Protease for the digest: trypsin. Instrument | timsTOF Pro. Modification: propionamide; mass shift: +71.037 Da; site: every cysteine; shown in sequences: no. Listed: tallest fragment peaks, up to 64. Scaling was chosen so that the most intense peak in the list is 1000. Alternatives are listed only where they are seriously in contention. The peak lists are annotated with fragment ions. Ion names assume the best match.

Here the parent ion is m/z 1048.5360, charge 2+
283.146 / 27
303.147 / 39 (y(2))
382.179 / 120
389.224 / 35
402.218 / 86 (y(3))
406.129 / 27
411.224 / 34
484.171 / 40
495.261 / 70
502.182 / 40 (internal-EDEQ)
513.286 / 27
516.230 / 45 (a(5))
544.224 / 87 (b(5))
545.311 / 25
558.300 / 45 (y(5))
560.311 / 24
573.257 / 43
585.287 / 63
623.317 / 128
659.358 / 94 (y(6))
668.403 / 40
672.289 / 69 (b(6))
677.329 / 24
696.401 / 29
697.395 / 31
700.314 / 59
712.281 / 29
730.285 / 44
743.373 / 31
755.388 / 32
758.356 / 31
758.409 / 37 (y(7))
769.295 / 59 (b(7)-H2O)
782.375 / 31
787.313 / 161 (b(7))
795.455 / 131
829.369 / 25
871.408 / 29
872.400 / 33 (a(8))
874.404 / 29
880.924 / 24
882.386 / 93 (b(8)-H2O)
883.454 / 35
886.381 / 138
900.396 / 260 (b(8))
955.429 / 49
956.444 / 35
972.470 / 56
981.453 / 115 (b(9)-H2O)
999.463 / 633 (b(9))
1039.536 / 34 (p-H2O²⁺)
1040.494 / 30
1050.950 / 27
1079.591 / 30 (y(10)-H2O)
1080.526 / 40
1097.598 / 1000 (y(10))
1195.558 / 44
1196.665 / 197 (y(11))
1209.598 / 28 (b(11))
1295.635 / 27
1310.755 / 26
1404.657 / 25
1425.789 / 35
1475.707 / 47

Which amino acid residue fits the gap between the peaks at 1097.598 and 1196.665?
The gap amounts to 99.067; the matching residue is valine (V) at residue mass 99.068.

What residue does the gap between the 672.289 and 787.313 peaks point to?
The distance between the peaks is 115.024, which fits the residue mass of aspartate (D), 115.027.

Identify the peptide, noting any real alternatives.
GIEDEQDLVPLEVTGVVFH (confident, 99%)